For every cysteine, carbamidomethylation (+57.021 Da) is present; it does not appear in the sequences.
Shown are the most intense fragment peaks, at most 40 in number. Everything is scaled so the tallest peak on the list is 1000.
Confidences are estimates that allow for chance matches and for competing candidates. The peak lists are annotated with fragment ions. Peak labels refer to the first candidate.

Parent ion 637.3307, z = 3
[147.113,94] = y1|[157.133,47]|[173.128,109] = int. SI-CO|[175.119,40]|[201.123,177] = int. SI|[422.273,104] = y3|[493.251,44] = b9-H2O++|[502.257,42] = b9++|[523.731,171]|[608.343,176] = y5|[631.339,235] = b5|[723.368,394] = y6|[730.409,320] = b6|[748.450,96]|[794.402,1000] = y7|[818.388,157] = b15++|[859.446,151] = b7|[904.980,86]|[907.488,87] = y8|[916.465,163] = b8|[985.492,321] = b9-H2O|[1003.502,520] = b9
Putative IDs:
- VMRPFVEGSIADADFKK (confidence 0.99)
Modifications: none | Molecular formula: C86H136N22O25S | Monoisotopic mass: 1908.9768 Da | Precursor mass error: -3.4 ppm | Share of listed intensity explained: 90% | Backbone bonds with an ion: 11 of 16 | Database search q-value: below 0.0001 | Taxon: Pseudomonas putida | Precursor neutral mass: 1908.970 Da | Order taken from the database: V1-F5, A13-D14

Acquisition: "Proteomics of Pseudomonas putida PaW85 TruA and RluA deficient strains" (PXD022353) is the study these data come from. The specimen is from Pseudomonas putida KT2440. The sample: strain: PaW85 (KT2440 isogenic); material: whole cells; genotype: rluA deletion; medium: M9 glucose + casamino acids; time: mid-log phase. The digestion used trypsin. Instrument = LTQ Orbitrap XL.